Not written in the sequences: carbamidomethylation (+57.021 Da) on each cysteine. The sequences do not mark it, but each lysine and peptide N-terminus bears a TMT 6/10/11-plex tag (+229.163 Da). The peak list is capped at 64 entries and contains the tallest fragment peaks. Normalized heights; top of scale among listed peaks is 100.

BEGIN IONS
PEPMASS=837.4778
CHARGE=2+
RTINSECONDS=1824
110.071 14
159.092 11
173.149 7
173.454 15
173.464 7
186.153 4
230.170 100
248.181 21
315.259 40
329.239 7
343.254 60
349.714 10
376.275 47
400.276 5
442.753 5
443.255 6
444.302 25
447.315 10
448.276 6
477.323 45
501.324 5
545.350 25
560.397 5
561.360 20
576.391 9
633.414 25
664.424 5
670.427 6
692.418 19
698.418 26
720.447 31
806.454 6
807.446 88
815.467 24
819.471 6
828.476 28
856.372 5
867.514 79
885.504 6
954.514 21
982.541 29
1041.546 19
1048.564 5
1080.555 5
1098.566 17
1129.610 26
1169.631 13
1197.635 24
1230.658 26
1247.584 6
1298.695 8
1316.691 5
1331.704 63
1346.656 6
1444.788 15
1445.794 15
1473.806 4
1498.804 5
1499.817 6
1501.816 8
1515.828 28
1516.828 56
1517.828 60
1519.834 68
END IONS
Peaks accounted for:
230.170  whole tag
807.446  b5
867.514  y6
1331.704  y10
343.254  b1
376.275  y1
477.323  y2
315.259  a1
720.447  y5
982.541  y7
828.476  p-18(2+)
1230.658  y9
1129.610  y8
633.414  y4
444.302  b2
545.350  b3
1197.635  b9
954.514  b6
1041.546  b7
692.418  b4
1098.566  b8
576.391  y3
1298.695  b10
664.424  a4
1080.555  b8-18
Peptide matches:
#1 ITTFDFSGVTK (confident)
PTMs: only the fixed ones; Precursor mass error: -1.9 ppm; Cleavages seen: 10 of 10; Protein: Leucine-rich repeat-containing protein 51 (LRRC51, Q96E66); Location: 156-166; Organism: Homo sapiens; Measured neutral mass: 1672.941 Da; Residues the ladder does not order: none

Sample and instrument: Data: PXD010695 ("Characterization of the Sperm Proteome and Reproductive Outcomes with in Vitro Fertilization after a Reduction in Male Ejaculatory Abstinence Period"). This sample is of Homo sapiens origin. Sample conditions: material: sperm from semen; clinical group: normal. enzyme=trypsin. Instrument: Orbitrap Fusion (fragmentation by HCD).